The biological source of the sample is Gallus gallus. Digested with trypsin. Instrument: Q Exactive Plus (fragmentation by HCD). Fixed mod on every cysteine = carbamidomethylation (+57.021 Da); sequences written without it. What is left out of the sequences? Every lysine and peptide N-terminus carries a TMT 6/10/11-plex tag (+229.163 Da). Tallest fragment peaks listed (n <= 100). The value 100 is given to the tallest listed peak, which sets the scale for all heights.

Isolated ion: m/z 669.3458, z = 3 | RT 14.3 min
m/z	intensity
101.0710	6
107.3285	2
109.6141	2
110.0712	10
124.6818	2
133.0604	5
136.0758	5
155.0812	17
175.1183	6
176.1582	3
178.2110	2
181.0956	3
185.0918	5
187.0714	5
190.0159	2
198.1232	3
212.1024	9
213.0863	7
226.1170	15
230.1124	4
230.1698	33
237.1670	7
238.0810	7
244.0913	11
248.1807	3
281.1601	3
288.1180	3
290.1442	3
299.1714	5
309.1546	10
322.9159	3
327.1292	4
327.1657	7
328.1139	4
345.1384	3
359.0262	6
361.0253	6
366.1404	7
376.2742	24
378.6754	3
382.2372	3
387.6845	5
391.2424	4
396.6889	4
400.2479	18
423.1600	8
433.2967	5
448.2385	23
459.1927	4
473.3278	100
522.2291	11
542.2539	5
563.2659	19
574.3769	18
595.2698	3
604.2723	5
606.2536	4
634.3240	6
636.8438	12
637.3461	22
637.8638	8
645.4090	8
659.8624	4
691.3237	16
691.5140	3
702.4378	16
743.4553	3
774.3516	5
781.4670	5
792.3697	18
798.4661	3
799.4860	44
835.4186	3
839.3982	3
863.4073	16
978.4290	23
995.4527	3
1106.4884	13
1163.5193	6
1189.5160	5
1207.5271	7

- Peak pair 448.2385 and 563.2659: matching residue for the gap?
  For a gap of 115.0274, the match is aspartate (D), with residue mass 115.0269.

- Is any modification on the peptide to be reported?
  Yes. The peptide carries the following: dioxidation on W1.

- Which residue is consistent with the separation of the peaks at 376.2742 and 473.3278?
  It works out to 97.0536, which fits proline (P) (residue mass 97.0528).

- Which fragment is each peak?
  y1+	376.2742
y2+	473.3278
y2++	237.1670
y3+	574.3769
y4+	645.4090
y5+	702.4378
y6+	799.4860
y6++	400.2479
b1+	448.2385
b2+	563.2659
b3+	691.3237
b4+	792.3697
b5+	863.4073
b6+	978.4290
b7+	1106.4884
b8+	1207.5271
y6-H2O+	781.4670
y6-H2O++	391.2424
b4-H2O+	774.3516
a5+	835.4186
PG internal	155.0812
AD internal	187.0714
QT-H2O internal	212.1024
PGA internal	226.1170
QT internal	230.1124
DQ internal	244.0913
TAD internal	288.1180
QTP-H2O internal	309.1546
DQT-H2O internal	327.1292
QTP internal	327.1657
DQT internal	345.1384
immonium Q	101.0710
cleaved tag	230.1698

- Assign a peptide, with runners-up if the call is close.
  W(diox)DQTADQTPGATPK (90%)